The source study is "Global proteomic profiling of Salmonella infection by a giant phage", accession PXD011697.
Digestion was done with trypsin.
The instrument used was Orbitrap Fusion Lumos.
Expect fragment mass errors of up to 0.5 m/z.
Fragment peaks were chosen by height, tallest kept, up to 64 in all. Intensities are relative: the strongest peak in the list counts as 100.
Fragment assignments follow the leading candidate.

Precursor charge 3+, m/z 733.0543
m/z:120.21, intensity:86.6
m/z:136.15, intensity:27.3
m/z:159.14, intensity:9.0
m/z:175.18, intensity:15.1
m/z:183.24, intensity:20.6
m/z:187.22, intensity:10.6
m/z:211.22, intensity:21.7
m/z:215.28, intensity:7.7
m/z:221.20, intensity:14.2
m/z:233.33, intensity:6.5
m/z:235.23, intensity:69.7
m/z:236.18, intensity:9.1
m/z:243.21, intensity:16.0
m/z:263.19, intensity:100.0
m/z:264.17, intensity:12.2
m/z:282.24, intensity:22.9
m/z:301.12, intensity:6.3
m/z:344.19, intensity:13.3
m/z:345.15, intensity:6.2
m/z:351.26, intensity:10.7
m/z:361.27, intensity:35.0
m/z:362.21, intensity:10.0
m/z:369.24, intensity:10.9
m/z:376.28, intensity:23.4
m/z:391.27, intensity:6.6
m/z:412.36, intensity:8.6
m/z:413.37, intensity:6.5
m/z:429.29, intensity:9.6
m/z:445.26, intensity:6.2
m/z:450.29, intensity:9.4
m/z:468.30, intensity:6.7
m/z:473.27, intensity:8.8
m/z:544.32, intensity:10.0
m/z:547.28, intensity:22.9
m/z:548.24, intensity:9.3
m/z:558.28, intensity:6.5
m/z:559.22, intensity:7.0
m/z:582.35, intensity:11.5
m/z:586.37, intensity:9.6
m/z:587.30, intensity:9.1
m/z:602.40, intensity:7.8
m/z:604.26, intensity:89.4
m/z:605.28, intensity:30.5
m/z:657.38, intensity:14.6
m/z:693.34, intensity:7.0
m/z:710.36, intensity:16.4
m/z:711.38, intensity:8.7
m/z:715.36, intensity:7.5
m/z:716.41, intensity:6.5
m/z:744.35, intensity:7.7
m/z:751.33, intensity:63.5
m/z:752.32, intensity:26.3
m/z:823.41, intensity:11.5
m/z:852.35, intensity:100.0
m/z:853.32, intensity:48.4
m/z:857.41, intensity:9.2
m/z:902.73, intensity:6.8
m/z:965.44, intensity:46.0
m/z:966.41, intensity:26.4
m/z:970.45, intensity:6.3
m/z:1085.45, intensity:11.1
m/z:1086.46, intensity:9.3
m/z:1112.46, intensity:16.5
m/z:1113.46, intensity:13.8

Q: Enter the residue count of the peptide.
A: Residues: 19.

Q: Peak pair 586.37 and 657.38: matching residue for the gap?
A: They sit 71.01 apart, and that matches alanine (A) (residue mass 71.04).

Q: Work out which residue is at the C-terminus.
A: Arginine, R.

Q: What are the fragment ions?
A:
852.35	y7
263.19	b2
604.26	y5
120.21	immonium F
235.23	a2
751.33	y6
853.32	y7+i
965.44	y8
361.27	y2
605.28	y5+i
136.15	immonium Y
966.41	y8+i
752.32	y6+i
376.28	b3 or y6²⁺
547.28	y4
1112.46	y9
175.18	y1
657.38	b6
1113.46	y9+i
344.19	y2-NH3
1085.45	b10
362.21	y2+i
586.37	b5
548.24	y4+i
1086.46	b10+i
159.14	immonium W
473.27	b4
744.35	b7
558.28	a5
445.26	a4

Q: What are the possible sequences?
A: YVLPLASVNQFLTFGGEWR
Reliability: almost certain
Competing matches: none in contention